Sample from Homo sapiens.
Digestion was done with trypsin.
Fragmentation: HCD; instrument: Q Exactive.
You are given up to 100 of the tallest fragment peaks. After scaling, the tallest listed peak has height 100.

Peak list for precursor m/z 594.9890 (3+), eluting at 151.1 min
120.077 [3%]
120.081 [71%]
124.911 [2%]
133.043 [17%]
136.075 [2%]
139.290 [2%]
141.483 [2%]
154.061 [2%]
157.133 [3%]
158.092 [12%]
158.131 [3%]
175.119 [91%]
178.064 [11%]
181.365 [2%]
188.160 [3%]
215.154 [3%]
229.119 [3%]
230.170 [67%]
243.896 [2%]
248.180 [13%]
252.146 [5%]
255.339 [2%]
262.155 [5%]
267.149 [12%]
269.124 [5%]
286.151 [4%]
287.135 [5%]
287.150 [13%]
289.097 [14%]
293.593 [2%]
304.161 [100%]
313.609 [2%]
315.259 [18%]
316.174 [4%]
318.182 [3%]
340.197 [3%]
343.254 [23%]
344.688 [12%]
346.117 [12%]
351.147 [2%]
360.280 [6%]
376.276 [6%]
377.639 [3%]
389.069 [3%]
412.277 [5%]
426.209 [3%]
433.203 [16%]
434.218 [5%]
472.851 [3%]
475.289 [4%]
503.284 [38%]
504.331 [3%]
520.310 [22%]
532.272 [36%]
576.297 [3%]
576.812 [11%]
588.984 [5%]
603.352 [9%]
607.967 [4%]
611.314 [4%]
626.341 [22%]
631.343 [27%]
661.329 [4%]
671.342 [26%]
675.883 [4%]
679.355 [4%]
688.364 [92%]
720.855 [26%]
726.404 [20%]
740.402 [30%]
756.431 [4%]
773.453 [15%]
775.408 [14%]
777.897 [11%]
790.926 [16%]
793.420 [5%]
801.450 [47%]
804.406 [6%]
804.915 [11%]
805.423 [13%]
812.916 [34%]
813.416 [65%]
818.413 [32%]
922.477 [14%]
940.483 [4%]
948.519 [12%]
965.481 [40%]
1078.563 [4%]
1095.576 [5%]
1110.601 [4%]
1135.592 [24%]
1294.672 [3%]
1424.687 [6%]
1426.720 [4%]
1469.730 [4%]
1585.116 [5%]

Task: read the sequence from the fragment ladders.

A neutral mass of 1781.945 Da follows from the precursor at m/z 594.9890 with charge 3+.

The y series is read from the C-terminus and starts from water plus a proton (19.018):
y1 175.119: +156.101 = R
y2 304.161: +129.042 = E
y3 433.203: +129.042 = E
y4 532.272: +99.069 = V
From: last y ion; to: whole peptide (MH+); difference: 1250.68 = residues left unassigned

b ladder from the N-terminus, baseline proton = 1.007:
b1 343.254: +342.247 = L/I with the terminal +229.16
b2 503.284: +160.030 = C(+57.02)
b3 631.343: +128.059 = Q
b4 688.364: +57.021 = G
b5 801.450: +113.086 = L/I
b6 948.519: +147.069 = F
b7 1095.576: +147.057 = F

b 1095.576 plus y 532.272 differs from the neutral mass plus two protons by 156.11 = R

Answer: the peptide is (tmt)-LC(cam)QGLFFRVEER, with calculated mass 1781.945 Da. Telling L from I takes more than these masses.

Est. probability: 99%
Annotation: {"304.16": "y(2)", "688.36": "b(4)", "175.12": "y(1)", "120.08": "imm F", "230.17": "cleaved tag", "801.45": "b(5)", "965.48": "y(7)-NH3", "503.28": "b(2)", "532.27": "y(4)", "818.41": "y(6)-NH3", "740.40": "b(10) 2+", "631.34": "b(3)", "671.34": "b(4)-NH3", "720.86": "y(11) 2+", "1135.59": "y(9)-NH3", "343.25": "b(1)", "626.34": "b(8) 2+", "315.26": "a(1)", "133.04": "imm C(cam)", "433.20": "y(3)", "773.45": "a(5)", "289.10": "C(cam)Q internal", "805.42": "b(11) 2+ isotope", "344.69": "y(5) 2+", "948.52": "b(6)", "158.09": "y(1)-NH3", "346.12": "C(cam)QG internal", "576.81": "y(9) 2+", "804.92": "b(11) 2+", "603.35": "a(3)", "588.98": "prec-H2O 3+", "287.14": "y(2)-NH3", "1095.58": "b(7)", "1078.56": "b(7)-NH3", "286.15": "y(2)-H2O", "475.29": "a(2)", "675.88": "b(9) 2+", "229.12": "VE internal", "318.18": "GLF internal"}